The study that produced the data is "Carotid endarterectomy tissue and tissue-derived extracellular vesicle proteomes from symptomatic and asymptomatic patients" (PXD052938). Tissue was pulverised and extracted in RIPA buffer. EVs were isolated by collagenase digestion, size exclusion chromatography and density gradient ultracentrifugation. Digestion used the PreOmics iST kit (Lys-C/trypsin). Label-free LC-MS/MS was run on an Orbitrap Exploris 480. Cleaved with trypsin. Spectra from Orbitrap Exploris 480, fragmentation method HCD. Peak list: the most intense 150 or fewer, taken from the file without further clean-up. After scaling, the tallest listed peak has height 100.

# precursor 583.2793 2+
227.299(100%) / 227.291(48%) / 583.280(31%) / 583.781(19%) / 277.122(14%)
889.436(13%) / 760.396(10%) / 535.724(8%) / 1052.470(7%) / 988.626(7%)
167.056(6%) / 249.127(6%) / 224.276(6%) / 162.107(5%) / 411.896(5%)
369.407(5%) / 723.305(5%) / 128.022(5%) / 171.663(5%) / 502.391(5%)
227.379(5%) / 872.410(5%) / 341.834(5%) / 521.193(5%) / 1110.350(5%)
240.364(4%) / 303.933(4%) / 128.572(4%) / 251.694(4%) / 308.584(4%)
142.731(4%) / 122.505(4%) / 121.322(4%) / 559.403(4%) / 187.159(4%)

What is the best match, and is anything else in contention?
* LM[Dioxidation]EDLDRNK 0.90

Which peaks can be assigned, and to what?
583.280 -> parent^2+ | 583.781 -> parent^2+ M+1 | 277.122 -> b2 | 889.436 -> y7 | 760.396 -> y6 | 1052.470 -> y8 | 249.127 -> a2 | 872.410 -> y7-NH3 | 521.193 -> b4

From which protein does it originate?
Protein S100-A6 (S100A6, P06703), residues 56 to 64.